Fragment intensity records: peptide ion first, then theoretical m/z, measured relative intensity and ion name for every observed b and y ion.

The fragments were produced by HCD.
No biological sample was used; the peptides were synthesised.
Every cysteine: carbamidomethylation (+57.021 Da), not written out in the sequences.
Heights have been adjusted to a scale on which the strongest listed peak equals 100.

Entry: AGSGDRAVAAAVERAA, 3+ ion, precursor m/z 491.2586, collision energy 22
(129.066 23) b2;
(161.092 14) y2;
(216.098 7) b3;
(308.146 4) b7^2+;
(308.674 34) y6^2+;
(344.193 43) y7^2+;
(357.680 34) b8^2+;
(379.711 32) y8^2+;
(393.199 41) b9^2+;
(428.717 50) b10^2+;
(446.236 9) y4;
(545.304 3) y5;
(600.328 8) y12^2+;
(615.284 18) b7;
(616.341 87) y6;
(628.839 42) y13^2+;
(656.342 29) b14^2+;
(672.355 100) y14^2+;
(687.378 56) y7;
(691.860 46) b15^2+;
(700.866 70) y15^2+;
(714.353 46) b8;
(758.416 54) y8;
(785.390 33) b9;
(856.427 34) b10

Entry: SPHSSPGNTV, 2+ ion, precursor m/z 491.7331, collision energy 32
(110.071 25) immonium H;
(118.086 30) y1;
(185.092 14) b2;
(219.134 100) y2;
(297.138 6) b6^2+;
(322.151 26) b3;
(325.648 10) b7^2+;
(382.670 13) b8^2+;
(409.183 22) b4;
(433.194 16) b9^2+;
(487.251 12) y5;
(496.215 48) b5;
(593.268 4) b6;
(650.289 27) b7;
(764.332 65) b8;
(865.380 17) b9

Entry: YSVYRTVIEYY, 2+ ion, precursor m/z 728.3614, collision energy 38
(182.081 71) y1;
(251.103 16) b2;
(335.171 8) b5^2+;
(345.145 41) y2;
(350.171 7) b3;
(385.695 3) b6^2+;
(513.234 2) b4;
(669.336 23) b5;
(770.383 24) b6;
(787.387 1) y6;
(869.452 46) b7;
(943.488 6) y7;
(982.536 39) b8;
(1106.552 10) y8;
(1111.578 100) b9;
(1205.620 9) y9;
(1274.642 5) b10;
(1292.652 7) y10

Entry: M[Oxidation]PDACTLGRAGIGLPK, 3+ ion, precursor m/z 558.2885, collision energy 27
(147.113 50) y1;
(244.166 82) y2;
(245.095 20) b2;
(360.122 5) b3;
(406.261 6) y8^2+;
(414.271 7) y4;
(431.159 8) b4;
(434.772 41) y9^2+;
(491.314 25) y10^2+;
(541.838 76) y11^2+;
(573.755 4) b11^2+;
(621.853 37) y12^2+;
(630.297 7) b12^2+;
(657.372 60) y13^2+;
(658.808 32) b13^2+;
(714.885 88) y14^2+;
(715.350 18) b14^2+;
(763.411 100) y15^2+

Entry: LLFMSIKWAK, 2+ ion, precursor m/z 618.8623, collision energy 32
(147.113 23) y1;
(218.150 11) y2;
(227.175 75) b2;
(366.724 4) y6^2+;
(374.244 21) b3;
(404.229 24) y3;
(432.244 11) y7^2+;
(505.778 71) y8^2+;
(532.324 17) y4;
(562.320 29) y9^2+;
(592.316 4) b5;
(645.408 14) y5;
(705.400 2) b6;
(732.440 62) y6;
(863.481 57) y7;
(1010.549 100) y8;
(1019.575 3) b8;
(1090.612 3) b9;
(1123.633 8) y9